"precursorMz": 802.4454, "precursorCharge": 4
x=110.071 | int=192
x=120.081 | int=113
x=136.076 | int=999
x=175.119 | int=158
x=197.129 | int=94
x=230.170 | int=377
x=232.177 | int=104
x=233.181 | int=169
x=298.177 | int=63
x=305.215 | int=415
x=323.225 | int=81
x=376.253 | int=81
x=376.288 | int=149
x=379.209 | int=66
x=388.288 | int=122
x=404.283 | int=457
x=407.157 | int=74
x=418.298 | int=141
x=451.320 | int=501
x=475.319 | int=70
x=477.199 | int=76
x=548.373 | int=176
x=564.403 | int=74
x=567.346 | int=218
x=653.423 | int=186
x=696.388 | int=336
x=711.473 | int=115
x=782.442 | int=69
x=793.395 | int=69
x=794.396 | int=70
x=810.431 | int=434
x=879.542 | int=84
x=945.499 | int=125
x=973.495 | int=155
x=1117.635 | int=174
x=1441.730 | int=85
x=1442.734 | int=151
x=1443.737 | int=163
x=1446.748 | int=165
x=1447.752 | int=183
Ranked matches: {"[TMTpro]-VYENYPTYDLTERK[TMTpro]DFIK[TMTpro]": "confident, 99%"}
Modified residues: a TMTpro tag on the N-terminus, a TMTpro tag on K14 and a TMTpro tag on K18
Calculated monoisotopic mass: 3205.7481 Da
Precursor error: +1.4 ppm
Explained intensity: 61%
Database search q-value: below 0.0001
Source protein: Protein DEK (DEK, P35659)
Protein's organism: Homo sapiens
Order not fixed by the main ion series: P6-D9, L10-D15
Peak labels:
x=110.071 | int=192 | label=none
x=120.081 | int=113 | label=Imm-F
x=136.076 | int=999 | label=Imm-Y
x=175.119 | int=158 | label=none
x=197.129 | int=94 | label=none
x=230.170 | int=377 | label=none
x=232.177 | int=104 | label=none
x=233.181 | int=169 | label=none
x=298.177 | int=63 | label=none
x=305.215 | int=415 | label=tag ion
x=323.225 | int=81 | label=none
x=376.253 | int=81 | label=none
x=376.288 | int=149 | label=a1+
x=379.209 | int=66 | label=none
x=388.288 | int=122 | label=none
x=404.283 | int=457 | label=b1+
x=407.157 | int=74 | label=internal YEN
x=418.298 | int=141 | label=none
x=451.320 | int=501 | label=y1+
x=475.319 | int=70 | label=none
x=477.199 | int=76 | label=internal PTYD
x=548.373 | int=176 | label=none
x=564.403 | int=74 | label=y2+
x=567.346 | int=218 | label=b2+
x=653.423 | int=186 | label=none
x=696.388 | int=336 | label=b3+
x=711.473 | int=115 | label=y3+
x=782.442 | int=69 | label=a4+
x=793.395 | int=69 | label=none
x=794.396 | int=70 | label=none
x=810.431 | int=434 | label=b4+
x=879.542 | int=84 | label=y9++
x=945.499 | int=125 | label=a5+
x=973.495 | int=155 | label=b5+
x=1117.635 | int=174 | label=y13++
x=1441.730 | int=85 | label=none
x=1442.734 | int=151 | label=none
x=1443.737 | int=163 | label=none
x=1446.748 | int=165 | label=none
x=1447.752 | int=183 | label=none

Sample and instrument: Material from Homo sapiens was analysed. Experimental condition: strain: LNCaP; material: nuclear lysate. Proteins were proteolysed with trypsin. Instrument = Orbitrap Exploris 480; fragmentation = HCD.